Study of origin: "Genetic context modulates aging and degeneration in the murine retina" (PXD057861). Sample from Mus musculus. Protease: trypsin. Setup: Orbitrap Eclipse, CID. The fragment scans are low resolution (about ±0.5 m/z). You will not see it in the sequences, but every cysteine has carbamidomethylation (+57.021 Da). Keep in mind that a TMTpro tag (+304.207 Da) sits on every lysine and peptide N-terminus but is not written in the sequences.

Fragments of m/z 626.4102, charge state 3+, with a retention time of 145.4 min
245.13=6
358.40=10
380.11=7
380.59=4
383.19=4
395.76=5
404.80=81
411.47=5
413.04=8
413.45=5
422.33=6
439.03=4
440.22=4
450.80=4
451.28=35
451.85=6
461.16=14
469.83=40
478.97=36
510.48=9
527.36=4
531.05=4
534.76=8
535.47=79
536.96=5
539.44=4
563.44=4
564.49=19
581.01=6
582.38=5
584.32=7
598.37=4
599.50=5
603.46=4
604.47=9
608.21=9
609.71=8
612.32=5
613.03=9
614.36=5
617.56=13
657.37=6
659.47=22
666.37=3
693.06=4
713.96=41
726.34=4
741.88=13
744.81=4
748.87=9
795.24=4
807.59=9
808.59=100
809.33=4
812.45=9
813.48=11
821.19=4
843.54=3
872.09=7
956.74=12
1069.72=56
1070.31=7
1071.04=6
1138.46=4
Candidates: {"ALGIPSLLPFLK": "99%"}
Modified residues: only the fixed ones
Monoisotopic mass: 1876.2047 Da
Precursor error: +2.2 ppm
Matched intensity: 62%
Backbone bonds with an ion: 6 of 11
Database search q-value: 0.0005
Protein's organism: Mus musculus
Observed mass: 1876.209 Da
Termini: one end was not made by the enzyme
Order not fixed by the main ion series: A1-I4, P5-S6, P9-F10
Matched peaks:
451.28 y1 +K
564.49 y2 +L
808.59 y4 +PF
404.80 y4^2+
659.47 b4
843.54 b6 +PS
422.33 b6^2+
956.74 b7 +L
478.97 b7^2+
1069.72 b8 +L
535.47 b8^2+
713.96 b11^2+ +PFL
469.83 b7-H2O^2+